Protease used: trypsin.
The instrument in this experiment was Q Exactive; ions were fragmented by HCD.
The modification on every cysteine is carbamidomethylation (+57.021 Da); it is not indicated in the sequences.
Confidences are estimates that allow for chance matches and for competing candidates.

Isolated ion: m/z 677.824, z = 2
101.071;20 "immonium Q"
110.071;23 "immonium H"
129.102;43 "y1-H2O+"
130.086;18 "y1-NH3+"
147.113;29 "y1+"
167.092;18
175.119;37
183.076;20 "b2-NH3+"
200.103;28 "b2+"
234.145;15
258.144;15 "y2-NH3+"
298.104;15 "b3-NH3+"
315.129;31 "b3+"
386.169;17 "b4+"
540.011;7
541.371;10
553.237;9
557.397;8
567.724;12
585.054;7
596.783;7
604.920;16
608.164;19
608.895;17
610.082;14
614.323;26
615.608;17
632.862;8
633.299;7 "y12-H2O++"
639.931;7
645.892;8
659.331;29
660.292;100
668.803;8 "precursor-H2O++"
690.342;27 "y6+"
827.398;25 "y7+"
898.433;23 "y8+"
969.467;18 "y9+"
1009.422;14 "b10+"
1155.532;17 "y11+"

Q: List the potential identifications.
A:
#1 AQDAAAHSEQAQK (prob. 99%)

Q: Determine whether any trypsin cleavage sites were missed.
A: No missed cleavages.

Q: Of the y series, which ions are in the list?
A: y1, y6, y7, y8, y9 and y11.

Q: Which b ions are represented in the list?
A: b2, b3, b4 and b10.